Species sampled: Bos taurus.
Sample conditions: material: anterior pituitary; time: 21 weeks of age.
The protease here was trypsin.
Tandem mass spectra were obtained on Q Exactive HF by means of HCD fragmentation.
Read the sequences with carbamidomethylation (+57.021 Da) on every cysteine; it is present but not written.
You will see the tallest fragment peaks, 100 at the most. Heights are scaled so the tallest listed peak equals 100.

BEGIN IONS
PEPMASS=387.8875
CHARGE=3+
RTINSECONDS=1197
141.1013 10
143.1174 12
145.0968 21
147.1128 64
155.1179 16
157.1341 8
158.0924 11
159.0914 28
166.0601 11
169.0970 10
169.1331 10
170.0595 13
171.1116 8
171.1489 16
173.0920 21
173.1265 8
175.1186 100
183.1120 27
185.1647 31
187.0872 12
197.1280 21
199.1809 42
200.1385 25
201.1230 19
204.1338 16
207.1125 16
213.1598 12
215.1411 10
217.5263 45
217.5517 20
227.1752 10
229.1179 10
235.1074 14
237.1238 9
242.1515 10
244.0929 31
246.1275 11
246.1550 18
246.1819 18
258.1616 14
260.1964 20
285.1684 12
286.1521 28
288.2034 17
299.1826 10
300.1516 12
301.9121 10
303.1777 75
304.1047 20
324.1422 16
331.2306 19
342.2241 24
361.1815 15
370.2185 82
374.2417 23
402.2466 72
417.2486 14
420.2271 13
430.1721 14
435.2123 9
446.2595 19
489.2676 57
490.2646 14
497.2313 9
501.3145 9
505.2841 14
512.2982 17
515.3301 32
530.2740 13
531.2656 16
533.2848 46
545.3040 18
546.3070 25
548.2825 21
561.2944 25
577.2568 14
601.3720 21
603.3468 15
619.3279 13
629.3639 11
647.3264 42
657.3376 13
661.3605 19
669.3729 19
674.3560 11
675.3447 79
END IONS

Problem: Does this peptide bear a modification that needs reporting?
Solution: The answer is no.

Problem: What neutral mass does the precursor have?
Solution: That works out to 1160.641 Da: (m/z − 1.00728) × 3.

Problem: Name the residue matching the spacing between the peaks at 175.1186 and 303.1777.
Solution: It works out to 128.0591, which fits glutamine (Q) (residue mass 128.0586).

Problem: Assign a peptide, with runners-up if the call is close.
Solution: RAAAYNLVQR [99%]

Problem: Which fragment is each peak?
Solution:
mz,ion
158.0924,y_1-NH3
175.1186,y_1
285.1684,y_2-H2O
286.1521,y_2-NH3
299.1826,b_3
303.1777,y_2
342.2241,a_4
370.2185,b_4
402.2466,y_3
490.2646,internal YNLV
515.3301,y_4
533.2848,b_5
619.3279,a_6
647.3264,b_6

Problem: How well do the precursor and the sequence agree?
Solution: The calculated m/z equals 387.8878; accordingly, the error equals -0.7 ppm.

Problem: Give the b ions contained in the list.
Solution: b3, b4, b5 and b6.